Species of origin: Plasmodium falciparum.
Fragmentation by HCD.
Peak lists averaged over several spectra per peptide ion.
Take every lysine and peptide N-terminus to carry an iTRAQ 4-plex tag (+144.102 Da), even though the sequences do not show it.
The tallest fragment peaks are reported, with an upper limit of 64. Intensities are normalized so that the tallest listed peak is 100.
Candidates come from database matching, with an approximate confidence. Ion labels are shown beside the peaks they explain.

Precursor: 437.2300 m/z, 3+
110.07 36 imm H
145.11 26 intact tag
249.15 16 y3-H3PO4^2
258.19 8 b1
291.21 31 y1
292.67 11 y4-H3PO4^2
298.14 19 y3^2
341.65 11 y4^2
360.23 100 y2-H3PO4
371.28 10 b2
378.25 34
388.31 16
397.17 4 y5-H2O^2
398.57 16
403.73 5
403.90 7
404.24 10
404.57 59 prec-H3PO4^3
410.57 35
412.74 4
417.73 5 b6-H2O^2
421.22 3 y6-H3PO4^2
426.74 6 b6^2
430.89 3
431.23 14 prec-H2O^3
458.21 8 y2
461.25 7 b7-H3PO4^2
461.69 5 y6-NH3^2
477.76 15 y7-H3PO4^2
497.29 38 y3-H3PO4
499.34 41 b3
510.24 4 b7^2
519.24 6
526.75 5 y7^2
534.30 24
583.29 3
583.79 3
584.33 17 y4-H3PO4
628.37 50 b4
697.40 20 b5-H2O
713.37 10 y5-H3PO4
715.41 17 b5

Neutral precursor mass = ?
1308.668 Da, i.e. (m/z − 1.00728) × 3.

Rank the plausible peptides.
ILQESHS[+79.9663]K (99%)

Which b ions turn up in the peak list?
b1, b2, b3, b4, b5, b6 and b7.